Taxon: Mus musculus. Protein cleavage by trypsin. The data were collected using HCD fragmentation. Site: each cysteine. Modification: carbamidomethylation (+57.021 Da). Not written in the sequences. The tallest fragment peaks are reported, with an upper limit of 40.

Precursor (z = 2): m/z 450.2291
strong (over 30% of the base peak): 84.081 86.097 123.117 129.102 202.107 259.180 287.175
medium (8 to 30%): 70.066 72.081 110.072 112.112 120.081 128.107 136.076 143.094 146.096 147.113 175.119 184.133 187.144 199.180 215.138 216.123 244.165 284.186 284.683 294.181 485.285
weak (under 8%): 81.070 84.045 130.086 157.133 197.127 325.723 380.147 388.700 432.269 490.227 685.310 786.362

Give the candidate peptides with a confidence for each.
ITDFEFK
Match confidence: good, 95%

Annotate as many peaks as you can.
147.113 y1; 294.181 y2; 685.310 y5; 786.362 y6; 215.138 b2; 129.102 y1-H2O; 130.086 y1-NH3; 197.127 b2-H2O; 187.144 a2; 84.045 imm E-H2O; 84.081 imm K-NH3; 86.097 imm L/I; 120.081 imm F

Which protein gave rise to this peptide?
MOB kinase activator 2 (Mob2, Q8VI63), residues 35 to 41.

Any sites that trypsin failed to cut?
None present.